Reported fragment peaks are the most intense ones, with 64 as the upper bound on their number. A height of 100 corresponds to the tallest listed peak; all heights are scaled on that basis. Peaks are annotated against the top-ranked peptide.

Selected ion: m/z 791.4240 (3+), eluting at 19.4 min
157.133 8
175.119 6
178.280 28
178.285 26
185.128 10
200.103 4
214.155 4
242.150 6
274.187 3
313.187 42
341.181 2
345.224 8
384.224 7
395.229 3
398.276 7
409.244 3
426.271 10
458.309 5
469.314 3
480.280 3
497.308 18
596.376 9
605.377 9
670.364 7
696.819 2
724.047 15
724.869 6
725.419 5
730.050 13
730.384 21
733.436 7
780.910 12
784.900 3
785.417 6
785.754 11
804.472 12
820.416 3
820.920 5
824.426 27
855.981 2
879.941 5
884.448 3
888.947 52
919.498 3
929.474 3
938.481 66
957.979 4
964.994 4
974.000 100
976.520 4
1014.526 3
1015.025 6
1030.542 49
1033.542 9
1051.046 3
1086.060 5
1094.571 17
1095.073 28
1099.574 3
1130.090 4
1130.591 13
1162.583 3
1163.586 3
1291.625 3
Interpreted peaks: y1 +R (175.119); y2 +V (274.187); y3 +A (345.224); y4 +I (458.309); y5 +F (605.377); y6 +Q (733.436); y7 +A (804.472); y8 +D (919.498); y9 +G (976.520); y10 +G (1033.542); y11 +E (1162.583); y12 +E (1291.625); y14(2+) +IR (780.910); y15(2+) +S (824.426); y16(2+) +E (888.947); y17(2+) +V (938.481); y18(2+) +A (974.000); y19(2+) +L (1030.542); y20(2+) +Q (1094.571); y20(3+) (730.050); y21(2+) +A (1130.090); b2 +LA (185.128); b3 +Q (313.187); b4 +L (426.271); b5 +A (497.308); b6 +V (596.376); b7 +E (725.419); b12(2+) (670.364); b15(2+) +GGD (784.900); b16(2+) +A (820.416); b17(2+) +Q (884.448); b18(2+) +F (957.979); b19(2+) +I (1014.526); b21(2+) +AV (1099.574); y16-H2O(2+) (879.941); y17-H2O(2+) (929.474); y18-H2O(2+) (964.994); y20-NH3(2+) (1086.060); b4-NH3 (409.244); b5-NH3 (480.280); a2 (157.133); a4 (398.276); a5 (469.314); parent-H2O(3+) (785.417); parent-NH3(3+) (785.754); int(AQ) (200.103); int(QL-CO) (214.155); int(QL) (242.150); int(AQLA) (384.224); y20(3+) 13C (730.384); b16(2+) 13C (820.920); b19(2+) 13C (1015.025); y20(2+) 13C (1095.073); y11 13C (1163.586)
Likeliest peptide: LAQLAVESIREEGGDAQFIAVR
Estimated probability: 99%
PTMs: none
Calculated monoisotopic mass: 2371.2496 Da
Source protein: NH(3)-dependent NAD(+) synthetase (nadE, P08164)
Location: 58-79
Protein's organism: Bacillus subtilis
Precursor neutral mass: 2371.250 Da
Order not shown by the fragments: I9-R10

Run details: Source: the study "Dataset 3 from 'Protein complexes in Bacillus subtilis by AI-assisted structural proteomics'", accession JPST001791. Species sampled: Bacillus subtilis subsp. subtilis str. 168. Experimental condition: strain: 168; material: cells, soluble proteome; treatment: in-cell crosslinking with DSSO; extract: crosslinked peptides enriched by cation exchange and size exclusion chromatography. Proteolysis was carried out with trypsin. Instrument for these spectra: Orbitrap Fusion Lumos.